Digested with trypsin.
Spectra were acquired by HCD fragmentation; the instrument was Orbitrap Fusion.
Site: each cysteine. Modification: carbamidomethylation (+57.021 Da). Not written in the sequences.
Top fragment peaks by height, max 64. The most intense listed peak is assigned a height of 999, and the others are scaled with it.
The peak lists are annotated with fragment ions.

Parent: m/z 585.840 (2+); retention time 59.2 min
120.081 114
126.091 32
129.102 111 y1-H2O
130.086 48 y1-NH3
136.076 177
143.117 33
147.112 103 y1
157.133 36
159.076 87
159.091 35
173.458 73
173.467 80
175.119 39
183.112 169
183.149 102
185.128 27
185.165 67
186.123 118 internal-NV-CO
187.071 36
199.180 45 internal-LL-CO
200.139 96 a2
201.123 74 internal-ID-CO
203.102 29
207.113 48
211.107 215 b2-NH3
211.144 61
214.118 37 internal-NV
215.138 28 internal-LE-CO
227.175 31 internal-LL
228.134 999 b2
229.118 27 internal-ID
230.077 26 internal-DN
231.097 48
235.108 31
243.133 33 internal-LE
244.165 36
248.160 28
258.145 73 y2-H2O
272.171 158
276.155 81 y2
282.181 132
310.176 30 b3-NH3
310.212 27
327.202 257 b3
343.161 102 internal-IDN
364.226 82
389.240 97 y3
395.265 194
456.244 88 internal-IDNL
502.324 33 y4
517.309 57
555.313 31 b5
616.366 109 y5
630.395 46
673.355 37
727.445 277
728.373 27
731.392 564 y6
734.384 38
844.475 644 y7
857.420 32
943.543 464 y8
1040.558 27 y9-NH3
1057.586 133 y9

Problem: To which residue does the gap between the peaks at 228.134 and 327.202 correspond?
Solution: The difference is 99.068, which corresponds to valine (V), residue mass 99.068.

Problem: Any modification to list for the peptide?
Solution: None.

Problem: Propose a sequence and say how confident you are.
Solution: LNVIDNLLEK 0.99